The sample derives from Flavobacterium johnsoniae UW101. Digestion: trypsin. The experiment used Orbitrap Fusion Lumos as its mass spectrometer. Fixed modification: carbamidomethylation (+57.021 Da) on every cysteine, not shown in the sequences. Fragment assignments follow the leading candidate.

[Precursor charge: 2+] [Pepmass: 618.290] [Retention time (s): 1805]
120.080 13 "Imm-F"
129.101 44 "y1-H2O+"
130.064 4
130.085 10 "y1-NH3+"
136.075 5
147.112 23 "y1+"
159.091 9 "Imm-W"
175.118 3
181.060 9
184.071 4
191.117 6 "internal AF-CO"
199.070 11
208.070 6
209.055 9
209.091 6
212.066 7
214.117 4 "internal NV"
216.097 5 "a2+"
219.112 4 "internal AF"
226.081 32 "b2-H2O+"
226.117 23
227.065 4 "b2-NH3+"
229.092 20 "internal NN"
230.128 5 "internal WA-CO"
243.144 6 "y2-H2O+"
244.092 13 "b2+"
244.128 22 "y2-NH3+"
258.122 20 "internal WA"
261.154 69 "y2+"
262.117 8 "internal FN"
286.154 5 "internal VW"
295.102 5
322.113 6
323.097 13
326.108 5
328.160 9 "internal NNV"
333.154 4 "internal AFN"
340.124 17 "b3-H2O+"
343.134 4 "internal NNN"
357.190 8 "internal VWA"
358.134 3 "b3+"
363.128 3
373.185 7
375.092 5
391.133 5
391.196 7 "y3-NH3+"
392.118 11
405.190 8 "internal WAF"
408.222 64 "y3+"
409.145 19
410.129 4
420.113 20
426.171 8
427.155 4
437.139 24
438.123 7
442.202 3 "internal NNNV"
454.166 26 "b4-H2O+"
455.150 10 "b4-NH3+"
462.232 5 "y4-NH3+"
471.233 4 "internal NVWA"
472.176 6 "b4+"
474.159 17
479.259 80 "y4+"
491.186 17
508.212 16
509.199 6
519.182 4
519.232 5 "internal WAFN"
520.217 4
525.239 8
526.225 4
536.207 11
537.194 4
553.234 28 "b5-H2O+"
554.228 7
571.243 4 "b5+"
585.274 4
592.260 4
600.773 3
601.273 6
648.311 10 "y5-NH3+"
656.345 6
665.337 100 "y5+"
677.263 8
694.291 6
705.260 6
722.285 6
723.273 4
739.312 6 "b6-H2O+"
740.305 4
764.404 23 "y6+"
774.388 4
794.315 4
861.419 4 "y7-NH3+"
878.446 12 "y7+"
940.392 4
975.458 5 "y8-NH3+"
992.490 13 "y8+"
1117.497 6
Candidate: ENNNVWAFNK
Estimated confidence: 99%
PTMs: none
Share of listed intensity explained: 66%
Bond coverage: 8 of 9
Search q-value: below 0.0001
Protein match: Peptidase family M20 (Fjoh_3428, A5FEC0)
Species: Flavobacterium johnsoniae
Neutral mass: 1234.565 Da